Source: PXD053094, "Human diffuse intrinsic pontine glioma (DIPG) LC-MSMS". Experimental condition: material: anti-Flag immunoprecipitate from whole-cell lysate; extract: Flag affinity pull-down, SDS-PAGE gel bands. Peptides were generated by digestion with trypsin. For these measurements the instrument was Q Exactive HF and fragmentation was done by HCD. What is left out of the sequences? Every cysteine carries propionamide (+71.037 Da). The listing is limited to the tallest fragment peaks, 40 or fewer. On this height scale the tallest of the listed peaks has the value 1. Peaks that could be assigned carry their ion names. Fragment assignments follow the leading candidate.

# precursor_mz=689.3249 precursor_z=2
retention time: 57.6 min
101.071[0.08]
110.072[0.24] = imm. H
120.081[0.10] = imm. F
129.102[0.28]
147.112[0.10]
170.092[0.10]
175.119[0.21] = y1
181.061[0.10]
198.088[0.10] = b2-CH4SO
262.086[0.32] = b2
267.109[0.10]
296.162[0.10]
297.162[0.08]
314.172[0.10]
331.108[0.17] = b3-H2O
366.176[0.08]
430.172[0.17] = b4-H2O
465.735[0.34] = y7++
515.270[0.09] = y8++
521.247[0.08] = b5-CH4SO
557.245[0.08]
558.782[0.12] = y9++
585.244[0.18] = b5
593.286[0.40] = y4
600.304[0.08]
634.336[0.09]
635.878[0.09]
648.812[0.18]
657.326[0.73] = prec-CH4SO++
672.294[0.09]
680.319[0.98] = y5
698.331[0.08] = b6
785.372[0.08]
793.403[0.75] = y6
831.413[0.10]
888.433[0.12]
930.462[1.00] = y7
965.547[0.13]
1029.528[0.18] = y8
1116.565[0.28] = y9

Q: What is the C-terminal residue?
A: R, arginine.

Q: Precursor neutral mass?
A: Evaluating 2 × (m/z − 1.00728) gives 1376.635 Da.

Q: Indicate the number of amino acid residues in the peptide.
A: 11 amino acid residues.

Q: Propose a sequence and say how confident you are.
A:
1. NM[Oxidation]SVHLSPCFR (prob. 0.99)

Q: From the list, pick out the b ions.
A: b2, b5 and b6.